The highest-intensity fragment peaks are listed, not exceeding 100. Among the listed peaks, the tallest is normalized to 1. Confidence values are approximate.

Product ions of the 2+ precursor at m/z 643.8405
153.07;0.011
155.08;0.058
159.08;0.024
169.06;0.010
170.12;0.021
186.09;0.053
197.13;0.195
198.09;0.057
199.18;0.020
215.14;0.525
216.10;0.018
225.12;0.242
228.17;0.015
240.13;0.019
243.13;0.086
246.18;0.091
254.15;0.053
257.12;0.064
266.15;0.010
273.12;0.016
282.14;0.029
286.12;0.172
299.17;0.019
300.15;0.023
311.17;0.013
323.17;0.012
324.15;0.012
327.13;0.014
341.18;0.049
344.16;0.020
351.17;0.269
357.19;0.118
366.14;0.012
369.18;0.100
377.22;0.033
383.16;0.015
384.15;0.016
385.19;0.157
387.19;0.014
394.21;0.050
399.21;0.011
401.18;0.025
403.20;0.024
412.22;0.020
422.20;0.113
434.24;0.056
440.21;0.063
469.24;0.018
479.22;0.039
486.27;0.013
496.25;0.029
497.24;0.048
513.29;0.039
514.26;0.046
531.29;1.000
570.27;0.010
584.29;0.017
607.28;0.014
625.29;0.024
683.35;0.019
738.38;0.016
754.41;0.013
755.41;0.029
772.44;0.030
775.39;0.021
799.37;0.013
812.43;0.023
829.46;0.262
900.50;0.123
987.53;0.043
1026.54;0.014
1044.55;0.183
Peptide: ELGSAGQIPGMVK
Probability correct: 99%
Precursor error: -2.8 ppm | Intensity explained: 73% | Bond coverage: 9 of 12 | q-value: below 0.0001 | Species: Ruegeria pomeroyi | Precursor neutral mass: 1285.666 Da | Stretches of unproven order: E1-L2, Q7-I8, V12-K13
Fragment assignments:
int. PG 155.08
int. SA 159.08
int. GQ 186.09
int. GSA-H2O 198.09
a2 215.14
int. GSA 216.10
b2-H2O 225.12
y2-H2O 228.17
b2 243.13
y2 246.18
int. AGQ 257.12
int. GSAG 273.12
b3-H2O 282.14
int. PGM 286.12
int. GQI 299.17
b3 300.15
int. SAGQ 344.16
b4-H2O 369.18
y3 377.22
int. PGMV 385.19
b4 387.19
int. IPGM 399.21
y4 434.24
b5-H2O 440.21
b6-H2O 497.24
y5 531.29
b7-H2O 625.29
b8-H2O 738.38
y7-NH3 755.41
y7 772.44
y8-NH3 812.43
y8 829.46
y9 900.50
y10 987.53
y11-H2O 1026.54
y11 1044.55

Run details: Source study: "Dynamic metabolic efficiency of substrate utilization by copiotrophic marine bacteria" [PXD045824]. Species in the dataset: Alteromonas macleodii and Ruegeria pomeroyi DSS-3. Sample details: strain: DSS-3; material: cells; medium: acetate. Enzyme used for proteolysis: trypsin. Instrument for these spectra: Orbitrap Fusion.